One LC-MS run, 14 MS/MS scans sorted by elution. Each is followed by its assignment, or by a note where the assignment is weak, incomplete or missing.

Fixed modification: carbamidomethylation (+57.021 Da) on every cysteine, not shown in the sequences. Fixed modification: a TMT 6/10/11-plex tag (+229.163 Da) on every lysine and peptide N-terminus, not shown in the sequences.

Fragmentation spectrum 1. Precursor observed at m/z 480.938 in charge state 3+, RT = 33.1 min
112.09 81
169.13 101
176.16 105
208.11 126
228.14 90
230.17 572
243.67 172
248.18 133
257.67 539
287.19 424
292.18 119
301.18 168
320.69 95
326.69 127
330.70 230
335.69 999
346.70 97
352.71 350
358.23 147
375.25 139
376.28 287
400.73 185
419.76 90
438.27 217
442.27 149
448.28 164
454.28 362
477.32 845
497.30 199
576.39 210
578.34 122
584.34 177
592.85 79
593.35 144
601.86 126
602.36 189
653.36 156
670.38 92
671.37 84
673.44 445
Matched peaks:
335.69 → b4-H3PO4^2+
477.32 → y2
230.17 → whole tag
257.67 → b2^2+
673.44 → y4
376.28 → y1
576.39 → y3
497.30 → b2-NH3
301.18 → b3^2+
448.28 → p-H3PO4^3+
358.23 → b1
292.18 → b3-H2O^2+
670.38 → b4-H3PO4
112.09 → imm(R-NH3)
Plausible peptides: {"QRSS(+79.97)PVTK": "high, 85%", "QRS(+79.97)SPVTK": "very low, 15%"}
Monoisotopic mass: 1439.7903 Da | Matched intensity: 53% | Protein's organism: Homo sapiens

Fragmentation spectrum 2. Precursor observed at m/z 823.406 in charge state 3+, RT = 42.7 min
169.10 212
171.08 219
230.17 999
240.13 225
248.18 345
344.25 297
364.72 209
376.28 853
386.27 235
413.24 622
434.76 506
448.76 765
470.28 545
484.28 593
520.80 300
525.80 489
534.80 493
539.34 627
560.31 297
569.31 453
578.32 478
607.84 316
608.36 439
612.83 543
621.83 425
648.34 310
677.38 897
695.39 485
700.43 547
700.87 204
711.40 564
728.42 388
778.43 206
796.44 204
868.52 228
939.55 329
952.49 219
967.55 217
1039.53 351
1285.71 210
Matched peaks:
230.17 → whole tag
376.28 → y1
448.76 → b7^2+
539.34 → y2
413.24 → b6^2+
484.28 → b8^2+
711.40 → b5-NH3
700.43 → a5
612.83 → b11-H2O^2+
534.80 → b9^2+
525.80 → b9-H2O^2+
695.39 → y4-H3PO4
578.32 → b10^2+
569.31 → b10-H2O^2+
608.36 → y3-H3PO4
621.83 → b11^2+
728.42 → b5
939.55 → a8
648.34 → b12-H2O^2+
386.27 → b1
240.13 → internal APA
967.55 → b8
169.10 → internal AP
364.72 → b5^2+
700.87 → b13^2+
796.44 → y5-H3PO4
Plausible peptides: {"RSPSAPAATSSASSSTSS(+79.97)YK": "high, 95%"}
Monoisotopic mass: 2467.1998 Da | Matched intensity: 71% | Protein's organism: Homo sapiens

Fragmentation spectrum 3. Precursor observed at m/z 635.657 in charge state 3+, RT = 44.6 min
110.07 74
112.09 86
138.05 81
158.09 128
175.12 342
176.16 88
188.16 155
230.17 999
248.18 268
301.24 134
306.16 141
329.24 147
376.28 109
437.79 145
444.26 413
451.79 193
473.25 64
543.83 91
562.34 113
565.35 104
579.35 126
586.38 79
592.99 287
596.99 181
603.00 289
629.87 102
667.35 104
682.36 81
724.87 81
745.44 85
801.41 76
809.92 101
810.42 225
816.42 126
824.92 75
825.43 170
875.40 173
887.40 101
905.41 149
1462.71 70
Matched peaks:
230.17 → whole tag
444.26 → b2
175.12 → y1
603.00 → p-H3PO4^3+
451.79 → b4^2+
905.41 → y9-H3PO4
329.24 → b1
306.16 → y2
301.24 → a1
158.09 → y1-NH3
579.35 → b7^2+
629.87 → b8^2+
543.83 → b6^2+
112.09 → imm(R-NH3)
682.36 → y11-H3PO4^2+
Plausible peptides: {"VDTKPSATSSS(+79.97)MR": "low, 40%", "VDTKPSATS(+79.97)SSMR": "very low, 30%", "VDTKPSATSS(+79.97)SMR": "very low, 20%"}
Protein's organism: Homo sapiens

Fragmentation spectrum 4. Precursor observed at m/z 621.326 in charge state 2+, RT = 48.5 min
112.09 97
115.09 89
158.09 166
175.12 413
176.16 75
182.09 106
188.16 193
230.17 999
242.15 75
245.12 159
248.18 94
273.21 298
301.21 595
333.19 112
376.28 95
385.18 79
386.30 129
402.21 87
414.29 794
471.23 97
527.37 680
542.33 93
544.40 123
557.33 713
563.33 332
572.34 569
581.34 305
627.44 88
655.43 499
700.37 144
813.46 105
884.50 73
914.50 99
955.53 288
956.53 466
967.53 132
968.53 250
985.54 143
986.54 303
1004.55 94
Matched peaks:
230.17 → whole tag
414.29 → b2
527.37 → b3
301.21 → b1
572.34 → p-H3PO4^2+
655.43 → b4
175.12 → y1
273.21 → a1
158.09 → y1-NH3
245.12 → y2-NH3
386.30 → a2
333.19 → y3
112.09 → imm(R-NH3)
627.44 → a4
402.21 → y4-H3PO4
242.15 → internal LQ
Plausible peptides: {"ALLQSS(+79.97)ASR": "high, 95%"}
Monoisotopic mass: 1240.6380 Da | Matched intensity: 56% | Protein's organism: Homo sapiens

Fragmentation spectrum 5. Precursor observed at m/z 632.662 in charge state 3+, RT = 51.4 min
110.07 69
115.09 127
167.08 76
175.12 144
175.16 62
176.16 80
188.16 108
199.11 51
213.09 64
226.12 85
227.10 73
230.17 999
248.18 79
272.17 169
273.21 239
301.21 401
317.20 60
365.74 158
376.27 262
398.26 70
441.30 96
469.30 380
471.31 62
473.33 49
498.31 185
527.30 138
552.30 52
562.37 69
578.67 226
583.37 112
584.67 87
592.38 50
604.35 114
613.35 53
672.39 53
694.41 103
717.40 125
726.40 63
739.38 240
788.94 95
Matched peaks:
230.17 → whole tag
301.21 → b1
376.27 → y1
739.38 → b5
273.21 → a1
365.74 → y4^2+
527.30 → b3
398.26 → b2
Plausible peptides: {"APEPDLM(+15.99)S(+79.97)PTRK": "high, 95%"}
Monoisotopic mass: 1894.9629 Da | Matched intensity: 44% | Protein's organism: Homo sapiens

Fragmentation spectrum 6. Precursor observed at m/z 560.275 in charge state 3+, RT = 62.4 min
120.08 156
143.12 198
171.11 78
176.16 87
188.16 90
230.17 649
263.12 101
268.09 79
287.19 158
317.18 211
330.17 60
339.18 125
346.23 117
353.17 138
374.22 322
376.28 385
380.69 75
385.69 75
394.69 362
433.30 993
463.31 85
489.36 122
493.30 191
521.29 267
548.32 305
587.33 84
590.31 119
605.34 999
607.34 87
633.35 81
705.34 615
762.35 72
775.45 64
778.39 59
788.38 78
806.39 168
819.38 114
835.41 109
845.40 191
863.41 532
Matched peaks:
605.34 → y4
433.30 → y2
230.17 → whole tag
705.34 → b5-H3PO4
863.41 → b7-H3PO4
376.28 → y1
374.22 → b2
548.32 → y3
521.29 → b3
143.12 → internal GL-CO
493.30 → a3
806.39 → b6-H3PO4
287.19 → b1
120.08 → imm(F)
590.31 → b4-H3PO4
346.23 → a2
587.33 → y4-H2O
171.11 → internal GL
775.45 → y6
Plausible peptides: {"GSFS(+79.97)DTGLGDGK": "very high, 98%"}
Monoisotopic mass: 1677.8017 Da | Matched intensity: 73% | Protein's organism: Homo sapiens

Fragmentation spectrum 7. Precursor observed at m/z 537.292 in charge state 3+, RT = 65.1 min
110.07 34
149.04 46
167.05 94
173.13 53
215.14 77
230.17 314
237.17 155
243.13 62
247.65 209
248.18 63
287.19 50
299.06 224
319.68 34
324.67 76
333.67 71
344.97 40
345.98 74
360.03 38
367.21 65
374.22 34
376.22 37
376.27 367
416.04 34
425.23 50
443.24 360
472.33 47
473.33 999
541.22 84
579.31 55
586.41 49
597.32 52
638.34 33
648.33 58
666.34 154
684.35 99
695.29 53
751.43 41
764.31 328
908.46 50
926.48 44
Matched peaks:
473.33 → y2
376.27 → y1
443.24 → b3-H3PO4
764.31 → b6-H2O
230.17 → whole tag
237.17 → y2^2+
684.35 → b6-H3PO4
541.22 → b3
215.14 → internal LE-CO
243.13 → internal LE
695.29 → b5
597.32 → b5-H3PO4
287.19 → b1
586.41 → y3
926.48 → b8-H3PO4
374.22 → b2
Plausible peptides: {"GSS(+79.97)PGSLEIPK": "very high, 98%"}
Monoisotopic mass: 1608.8530 Da | Matched intensity: 65% | Protein's organism: Homo sapiens

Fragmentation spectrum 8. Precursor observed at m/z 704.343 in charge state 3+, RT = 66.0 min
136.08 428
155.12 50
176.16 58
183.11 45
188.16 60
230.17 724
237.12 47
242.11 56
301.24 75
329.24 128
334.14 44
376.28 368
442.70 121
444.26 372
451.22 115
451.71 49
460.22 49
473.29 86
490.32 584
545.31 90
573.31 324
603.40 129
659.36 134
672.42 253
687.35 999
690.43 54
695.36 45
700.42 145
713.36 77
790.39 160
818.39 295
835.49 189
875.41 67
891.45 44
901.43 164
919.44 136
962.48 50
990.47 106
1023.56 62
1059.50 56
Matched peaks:
687.35 → b4
230.17 → whole tag
490.32 → y2
136.08 → imm(Y)
444.26 → b2
376.28 → y1
573.31 → b3
818.39 → b5
672.42 → y4-H3PO4
835.49 → y5-H3PO4
901.43 → b6-H2O
790.39 → a5
919.44 → b6
659.36 → a4
603.40 → y3
329.24 → b1
990.47 → b7
545.31 → a3
473.29 → y2-NH3
301.24 → a1
1023.56 → y7-H3PO4
1059.50 → b8-H2O
962.48 → a7
891.45 → a6
Plausible peptides: {"VDENMTASTYS(+79.97)LNK": "low, 60%", "VDENMTAS(+79.97)TYSLNK": "very low, 25%", "VDENMTAST(+79.97)YSLNK": "very low, 10%"}
Protein's organism: Homo sapiens

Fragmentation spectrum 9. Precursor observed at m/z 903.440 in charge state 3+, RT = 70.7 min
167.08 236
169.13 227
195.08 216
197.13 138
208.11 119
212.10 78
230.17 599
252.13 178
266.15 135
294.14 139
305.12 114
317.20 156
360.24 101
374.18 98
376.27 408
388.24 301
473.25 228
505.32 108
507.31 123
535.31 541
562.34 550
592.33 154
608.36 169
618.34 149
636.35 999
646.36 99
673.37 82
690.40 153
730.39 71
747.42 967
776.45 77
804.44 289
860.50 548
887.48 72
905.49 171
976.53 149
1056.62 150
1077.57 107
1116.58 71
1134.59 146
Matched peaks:
636.35 → b4
747.42 → y5
230.17 → whole tag
562.34 → y3
860.50 → y6
535.31 → b3
376.27 → y1
388.24 → b2
804.44 → b6
169.13 → internal PV-CO
905.49 → b7
608.36 → a4
317.20 → b1
690.40 → y4
1056.62 → y8
976.53 → b8
618.34 → b4-H2O
1134.59 → b10
197.13 → internal PV
507.31 → a3
505.32 → y2
1077.57 → b9
360.24 → a2
673.37 → y4-NH3
776.45 → a6
887.48 → b7-H2O
730.39 → y5-NH3
1116.58 → b10-H2O
Plausible peptides: {"SAFTPATATGSS(+79.97)PS(+79.97)PVLGQGEK": "moderate, 80%", "SAFTPATATGS(+79.97)S(+79.97)PSPVLGQGEK": "very low, 10%", "SAFTPATATGS(+79.97)SPS(+79.97)PVLGQGEK": "very low, 10%"}
Protein's organism: Homo sapiens

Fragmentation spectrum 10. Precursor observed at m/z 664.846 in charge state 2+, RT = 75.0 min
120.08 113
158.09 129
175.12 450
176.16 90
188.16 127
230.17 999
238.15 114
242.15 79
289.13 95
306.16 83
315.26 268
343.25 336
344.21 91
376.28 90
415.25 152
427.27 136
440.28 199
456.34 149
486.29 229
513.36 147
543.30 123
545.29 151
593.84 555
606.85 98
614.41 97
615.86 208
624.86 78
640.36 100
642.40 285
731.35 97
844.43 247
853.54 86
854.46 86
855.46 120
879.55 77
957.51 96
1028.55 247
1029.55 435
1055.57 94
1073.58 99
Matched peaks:
230.17 → whole tag
175.12 → y1
343.25 → b1
642.40 → b4
315.26 → a1
615.86 → p-H3PO4^2+
456.34 → b2
513.36 → b3
158.09 → y1-NH3
614.41 → a4
289.13 → y2-NH3
306.16 → y2
Plausible peptides: {"ILGETS(+79.97)LMR": "low, 60%", "ILGET(+79.97)SLMR": "low, 40%"}
Protein's organism: Homo sapiens

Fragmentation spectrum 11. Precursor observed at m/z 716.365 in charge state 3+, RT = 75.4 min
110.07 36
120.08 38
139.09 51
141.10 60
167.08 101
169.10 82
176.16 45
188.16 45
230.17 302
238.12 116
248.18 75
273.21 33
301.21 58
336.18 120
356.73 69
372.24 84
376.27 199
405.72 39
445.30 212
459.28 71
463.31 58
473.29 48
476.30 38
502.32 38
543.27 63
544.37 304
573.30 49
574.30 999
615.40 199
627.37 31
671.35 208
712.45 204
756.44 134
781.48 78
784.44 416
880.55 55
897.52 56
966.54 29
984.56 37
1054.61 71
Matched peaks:
574.30 → b4
784.44 → b6
544.37 → y3-H3PO4
230.17 → whole tag
445.30 → y2-H3PO4
671.35 → b5
712.45 → y5-H3PO4
376.27 → y1
615.40 → y4-H3PO4
756.44 → a6
372.24 → b2
169.10 → internal PA
459.28 → b3
356.73 → y5-H3PO4^2+
543.27 → y2
141.10 → internal PA-CO
301.21 → b1
897.52 → b7
405.72 → y5^2+
984.56 → b8
273.21 → a1
966.54 → b8-H2O
Plausible peptides: {"AASDPLLSSVS(+79.97)PAVS(+79.97)K": "moderate, 80%", "AASDPLLSS(+79.97)VSPAVS(+79.97)K": "very low, 15%"}
Protein's organism: Homo sapiens

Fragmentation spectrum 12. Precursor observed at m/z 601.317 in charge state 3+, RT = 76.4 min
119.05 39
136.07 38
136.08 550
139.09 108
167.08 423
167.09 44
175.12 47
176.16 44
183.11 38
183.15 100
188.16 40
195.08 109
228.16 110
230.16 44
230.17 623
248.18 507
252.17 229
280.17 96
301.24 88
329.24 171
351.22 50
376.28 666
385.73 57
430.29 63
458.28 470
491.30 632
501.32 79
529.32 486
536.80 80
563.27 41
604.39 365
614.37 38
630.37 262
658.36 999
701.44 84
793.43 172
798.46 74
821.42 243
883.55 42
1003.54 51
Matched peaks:
658.36 → b4
376.28 → y1
491.30 → y2
230.17 → whole tag
136.08 → imm(Y)
529.32 → b3
458.28 → b2
604.39 → y3
630.37 → a4
821.42 → b5
793.43 → a5
329.24 → b1
301.24 → a1
701.44 → y4
501.32 → a3
430.29 → a2
385.73 → y5-H3PO4^2+
351.22 → y4^2+
883.55 → y6-H3PO4
Plausible peptides: {"VEAEYLS(+79.97)PLDK": "very high, 99%"}
Monoisotopic mass: 1800.9316 Da | Matched intensity: 73% | Protein's organism: Homo sapiens

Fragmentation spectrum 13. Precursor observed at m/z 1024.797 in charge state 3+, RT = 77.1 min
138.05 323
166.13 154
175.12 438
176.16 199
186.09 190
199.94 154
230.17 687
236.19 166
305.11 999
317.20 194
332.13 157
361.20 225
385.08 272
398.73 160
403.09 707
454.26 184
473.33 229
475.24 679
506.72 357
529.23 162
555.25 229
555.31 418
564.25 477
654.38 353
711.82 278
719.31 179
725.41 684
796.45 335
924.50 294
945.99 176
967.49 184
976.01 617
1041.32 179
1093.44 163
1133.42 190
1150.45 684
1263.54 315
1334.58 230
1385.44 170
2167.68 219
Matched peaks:
230.17 → whole tag
725.41 → b5
555.31 → b3
654.38 → b4
796.45 → b6
924.50 → b7
317.20 → b1
454.26 → b2
398.73 → b6^2+
Plausible peptides: {"SHTVAAQLENY(+79.97)GM(+15.99)PFS(+79.97)RTEDGK": "very low, 35%", "SHTVAAQLENYGM(+15.99)PFS(+79.97)RT(+79.97)EDGK": "very low, 30%", "SHTVAAQLENY(+79.97)GM(+15.99)PFSRT(+79.97)EDGK": "very low, 25%"}
Protein's organism: Homo sapiens

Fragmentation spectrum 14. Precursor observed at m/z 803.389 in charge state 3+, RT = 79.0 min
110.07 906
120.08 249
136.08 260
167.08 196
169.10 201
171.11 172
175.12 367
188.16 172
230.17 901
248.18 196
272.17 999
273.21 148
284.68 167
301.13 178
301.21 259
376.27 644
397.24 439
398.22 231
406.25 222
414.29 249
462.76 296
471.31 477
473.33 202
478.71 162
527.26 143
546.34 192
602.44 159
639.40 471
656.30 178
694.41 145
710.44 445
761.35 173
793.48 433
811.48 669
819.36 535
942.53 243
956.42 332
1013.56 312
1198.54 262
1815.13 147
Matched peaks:
272.17 → y2
110.07 → imm(H)
230.17 → whole tag
811.48 → b7
819.36 → y7-H3PO4
471.31 → b3
639.40 → b5
710.44 → b6
793.48 → b7-H2O
175.12 → y1
956.42 → y8-H3PO4
1013.56 → b9
1198.54 → y10-H3PO4
136.08 → imm(Y)
301.21 → b1
414.29 → b2
942.53 → b8
398.22 → y4-H3PO4
169.10 → internal PA
656.30 → y6-H3PO4
301.13 → internal HY
171.11 → internal LG
478.71 → y8-H3PO4^2+
273.21 → a1
527.26 → y5-H3PO4
Plausible peptides: {"ALGPAATMAVELHYEEGS(+79.97)PR": "very high, 99%"}
Monoisotopic mass: 2407.1446 Da | Matched intensity: 73% | Protein's organism: Homo sapiens

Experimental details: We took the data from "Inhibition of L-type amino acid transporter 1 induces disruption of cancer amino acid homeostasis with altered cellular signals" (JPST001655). Organism of origin: Homo sapiens. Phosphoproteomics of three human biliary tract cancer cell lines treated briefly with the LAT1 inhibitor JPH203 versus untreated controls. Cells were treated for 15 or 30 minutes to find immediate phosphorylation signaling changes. Tryptic phosphopeptides enriched by Fe(III)-IMAC, TMT 10-plex labeled, mixed, high pH C18 fractionated; nano LC-MS/MS on Q Exactive, MS2-based TMT quantitation. Recorded for this sample: material: biliary tract cancer cells; strain: KKU-100; time: 30 min; extract: Fe(III)-IMAC phosphopeptide enrichment. Protease: trypsin. These spectra were measured on Q Exactive.